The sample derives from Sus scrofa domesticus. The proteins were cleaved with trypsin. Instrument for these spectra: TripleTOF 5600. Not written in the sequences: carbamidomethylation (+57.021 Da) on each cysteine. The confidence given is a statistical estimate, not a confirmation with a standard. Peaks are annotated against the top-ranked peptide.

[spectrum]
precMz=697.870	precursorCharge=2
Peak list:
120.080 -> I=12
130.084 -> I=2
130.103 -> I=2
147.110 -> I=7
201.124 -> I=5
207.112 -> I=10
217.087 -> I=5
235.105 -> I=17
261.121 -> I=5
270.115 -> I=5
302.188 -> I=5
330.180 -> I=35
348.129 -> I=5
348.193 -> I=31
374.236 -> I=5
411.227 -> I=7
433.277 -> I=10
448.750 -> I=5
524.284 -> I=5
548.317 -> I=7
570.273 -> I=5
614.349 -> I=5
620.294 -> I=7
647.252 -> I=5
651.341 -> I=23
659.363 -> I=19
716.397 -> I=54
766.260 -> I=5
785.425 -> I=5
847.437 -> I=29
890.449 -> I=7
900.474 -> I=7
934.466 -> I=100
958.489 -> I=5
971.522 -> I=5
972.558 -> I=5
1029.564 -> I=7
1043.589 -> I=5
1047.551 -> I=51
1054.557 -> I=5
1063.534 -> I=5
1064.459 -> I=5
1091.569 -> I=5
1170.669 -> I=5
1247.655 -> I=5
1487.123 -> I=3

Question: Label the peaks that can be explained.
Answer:
* 120.08 = imm. F
* 130.08 = y1-17
* 147.11 = y1
* 201.12 = int(SL)
* 207.11 = a2
* 235.11 = b2
* 330.18 = b3-18
* 348.19 = b3
* 374.24 = y3
* 524.28 = y10^2
* 548.32 = b5
* 659.36 = y6
* 716.40 = y7
* 847.44 = y8
* 934.47 = y9
* 1047.55 = y10
* 1247.66 = y12

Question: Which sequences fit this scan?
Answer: FSLISMGPSTQVK (prob. 0.99)

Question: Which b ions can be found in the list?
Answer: b2, b3 and b5.

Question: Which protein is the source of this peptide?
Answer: IQ domain-containing protein N (A0A8D0XMN2), residues 3035 to 3047; it is shared, with other genes numbering 10.

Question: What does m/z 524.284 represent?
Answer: m/z 524.284, ion y10^2, the last 10 residues (ISMGPSTQVK), charge 2+.